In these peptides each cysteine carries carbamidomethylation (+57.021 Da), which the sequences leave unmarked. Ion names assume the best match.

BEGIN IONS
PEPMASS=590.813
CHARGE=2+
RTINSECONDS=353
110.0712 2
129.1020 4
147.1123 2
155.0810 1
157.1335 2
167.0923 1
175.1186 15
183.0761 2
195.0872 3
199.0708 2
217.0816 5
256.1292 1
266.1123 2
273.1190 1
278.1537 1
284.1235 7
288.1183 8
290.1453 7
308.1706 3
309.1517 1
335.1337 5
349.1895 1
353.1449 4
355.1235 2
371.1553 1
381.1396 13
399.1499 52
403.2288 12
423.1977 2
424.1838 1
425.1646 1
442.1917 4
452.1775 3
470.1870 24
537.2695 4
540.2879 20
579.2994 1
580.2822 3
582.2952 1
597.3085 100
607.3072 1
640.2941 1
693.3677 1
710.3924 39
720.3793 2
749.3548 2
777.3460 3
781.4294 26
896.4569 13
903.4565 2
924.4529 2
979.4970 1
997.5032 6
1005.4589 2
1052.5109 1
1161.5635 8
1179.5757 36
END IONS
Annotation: 147.1123 is y1 | 278.1537 is y2 | 349.1895 is y3 | 924.4529 is y8 | 1052.5109 is y9 | 903.4565 is b8 | 129.1020 is y1-H2O | 582.2952 is prec-NH3^2+
Best match: KQNNFSLAMK [90%]
Modifications: none
Formula: C51H85N15O15S
Backbone bonds with an ion: 5 of 9
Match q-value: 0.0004

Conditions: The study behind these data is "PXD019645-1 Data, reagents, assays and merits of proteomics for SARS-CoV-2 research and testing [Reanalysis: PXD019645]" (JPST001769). The data also served to build spectral libraries for DIA and PRM assays of SARS-CoV-2 proteins. Digested with trypsin. The data come from Orbitrap Fusion Lumos.